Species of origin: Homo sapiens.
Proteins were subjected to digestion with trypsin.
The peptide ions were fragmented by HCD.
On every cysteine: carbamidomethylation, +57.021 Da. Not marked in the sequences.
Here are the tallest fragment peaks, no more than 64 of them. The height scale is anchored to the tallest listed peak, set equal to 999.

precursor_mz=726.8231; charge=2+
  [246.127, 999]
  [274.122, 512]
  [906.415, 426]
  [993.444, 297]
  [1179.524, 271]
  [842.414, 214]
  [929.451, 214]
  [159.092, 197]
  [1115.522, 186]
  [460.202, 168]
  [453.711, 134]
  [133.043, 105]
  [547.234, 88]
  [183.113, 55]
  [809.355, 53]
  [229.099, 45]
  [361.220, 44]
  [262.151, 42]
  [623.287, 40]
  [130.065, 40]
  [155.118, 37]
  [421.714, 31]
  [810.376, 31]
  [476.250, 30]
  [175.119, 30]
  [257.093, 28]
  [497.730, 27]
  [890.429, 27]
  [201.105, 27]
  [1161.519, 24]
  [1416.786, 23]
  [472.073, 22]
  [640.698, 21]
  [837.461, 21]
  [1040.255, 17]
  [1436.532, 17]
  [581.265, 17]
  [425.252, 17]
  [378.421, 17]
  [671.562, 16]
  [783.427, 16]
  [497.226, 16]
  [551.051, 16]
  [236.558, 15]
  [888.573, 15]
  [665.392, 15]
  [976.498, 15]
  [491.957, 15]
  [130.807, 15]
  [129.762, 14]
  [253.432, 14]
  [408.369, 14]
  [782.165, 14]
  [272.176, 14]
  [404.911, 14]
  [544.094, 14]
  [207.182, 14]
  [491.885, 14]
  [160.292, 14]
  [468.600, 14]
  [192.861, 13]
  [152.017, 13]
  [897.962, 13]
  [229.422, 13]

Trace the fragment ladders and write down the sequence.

A precursor at m/z 726.8231 with charge 2+ means a neutral mass of 1451.632 Da.

y series, C-terminal end first, starting from the mass of water plus a proton (19.018):
y1 175.119: +156.101 = R
y2 262.151: +87.032 = S
y3 361.220: +99.069 = V
y4 476.250: +115.030 = D
y5 623.287: +147.037 = M(+15.99)
y6 809.355: +186.068 = W
y7 906.415: +97.060 = P
y8 993.444: +87.029 = S
y9 1179.524: +186.080 = W
Mass difference, last y ion to MH+: 273.11 = a gap that could be C(+57.02) + L/I, or S + W

b series (read from the N-terminus; start 1.007, a proton):
b2 274.122: +273.115 = a gap that could be C(+57.02) + L/I, or S + W
b3 460.202: +186.080 = W
b4 547.234: +87.032 = S

So far the sequence reads (273.115 Da)WSPWM(+15.99)DVSR, with masses in place of the unread parts.

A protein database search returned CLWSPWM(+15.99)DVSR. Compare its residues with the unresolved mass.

273.115: C(+57.02)L, 273.115 by calculation
The whole peptide comes to 1451.633 Da, against 1451.632 measured.

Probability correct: 0.99
Interpreted peaks: 133.043 -> a1, 159.092 -> W immonium, 175.119 -> y1, 246.127 -> a2, 262.151 -> y2, 274.122 -> b2, 361.220 -> y3, 421.714 -> y7-CH4SO(2+), 453.711 -> y7(2+), 460.202 -> b3, 476.250 -> y4, 497.226 -> y8(2+), 547.234 -> b4, 581.265 -> y9-H2O(2+), 623.287 -> y5, 809.355 -> y6, 842.414 -> y7-CH4SO, 906.415 -> y7, 929.451 -> y8-CH4SO, 993.444 -> y8, 1115.522 -> y9-CH4SO, 1161.519 -> y9-H2O, 1179.524 -> y9